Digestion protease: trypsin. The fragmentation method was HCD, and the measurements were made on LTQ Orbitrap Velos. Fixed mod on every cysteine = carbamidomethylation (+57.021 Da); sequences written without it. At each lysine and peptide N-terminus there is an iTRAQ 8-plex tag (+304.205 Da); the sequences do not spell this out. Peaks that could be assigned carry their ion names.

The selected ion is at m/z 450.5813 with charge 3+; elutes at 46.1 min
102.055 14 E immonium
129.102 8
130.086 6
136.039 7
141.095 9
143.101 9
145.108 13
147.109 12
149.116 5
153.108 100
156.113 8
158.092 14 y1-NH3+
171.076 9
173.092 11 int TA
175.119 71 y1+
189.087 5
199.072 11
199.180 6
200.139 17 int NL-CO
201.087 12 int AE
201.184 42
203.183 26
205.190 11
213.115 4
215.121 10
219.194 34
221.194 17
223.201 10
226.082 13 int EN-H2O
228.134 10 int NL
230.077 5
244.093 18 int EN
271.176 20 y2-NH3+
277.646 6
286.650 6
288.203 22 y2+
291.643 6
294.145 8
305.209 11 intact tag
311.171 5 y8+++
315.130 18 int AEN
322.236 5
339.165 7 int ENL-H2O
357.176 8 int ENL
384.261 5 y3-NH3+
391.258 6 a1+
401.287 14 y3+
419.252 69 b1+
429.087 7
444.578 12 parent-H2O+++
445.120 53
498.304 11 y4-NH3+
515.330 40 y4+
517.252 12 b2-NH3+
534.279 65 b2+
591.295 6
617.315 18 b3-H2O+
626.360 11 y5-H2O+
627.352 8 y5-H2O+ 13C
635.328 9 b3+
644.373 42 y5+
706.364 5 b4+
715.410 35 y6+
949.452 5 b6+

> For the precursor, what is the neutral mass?
Take the m/z, subtract 1.00728, multiply what remains by 3, and you get 1348.722 Da.

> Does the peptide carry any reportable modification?
No, none to report.

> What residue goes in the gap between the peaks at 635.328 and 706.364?
Spacing 71.036 -> alanine (A), residue mass 71.037.

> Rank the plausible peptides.
NDTAENLLR (prob. 0.99)